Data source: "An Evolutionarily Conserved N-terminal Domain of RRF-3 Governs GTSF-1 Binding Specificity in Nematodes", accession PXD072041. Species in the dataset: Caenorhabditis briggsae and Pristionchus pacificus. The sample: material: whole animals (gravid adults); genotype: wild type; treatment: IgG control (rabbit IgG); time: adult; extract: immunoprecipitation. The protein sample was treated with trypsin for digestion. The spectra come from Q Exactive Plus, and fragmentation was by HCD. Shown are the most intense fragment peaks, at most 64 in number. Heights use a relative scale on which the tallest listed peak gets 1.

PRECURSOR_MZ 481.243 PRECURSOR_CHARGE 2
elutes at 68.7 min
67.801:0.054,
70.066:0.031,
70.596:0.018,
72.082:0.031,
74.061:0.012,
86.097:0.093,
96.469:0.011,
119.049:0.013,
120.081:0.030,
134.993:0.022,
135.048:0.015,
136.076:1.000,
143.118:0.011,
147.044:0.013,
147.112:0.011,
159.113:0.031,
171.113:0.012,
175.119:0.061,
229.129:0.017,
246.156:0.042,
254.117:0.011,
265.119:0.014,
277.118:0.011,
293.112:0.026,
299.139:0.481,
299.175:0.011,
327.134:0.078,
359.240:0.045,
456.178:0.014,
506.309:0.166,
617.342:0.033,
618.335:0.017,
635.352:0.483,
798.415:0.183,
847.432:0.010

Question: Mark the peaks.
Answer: [(175.119, "y1"), (246.156, "y2"), (359.240, "y3"), (506.309, "y4"), (635.352, "y5"), (798.415, "y6"), (327.134, "b2"), (456.178, "b3"), (229.129, "y2-NH3"), (617.342, "y5-H2O"), (299.139, "a2"), (265.119, "int(YE-CO)"), (277.118, "int(EF)"), (293.112, "int(YE)"), (86.097, "immonium L/I"), (120.081, "immonium F"), (136.076, "immonium Y")]

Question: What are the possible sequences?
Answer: YYEFLAR
Chance of being right: 99%

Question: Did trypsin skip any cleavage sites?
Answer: No site was missed.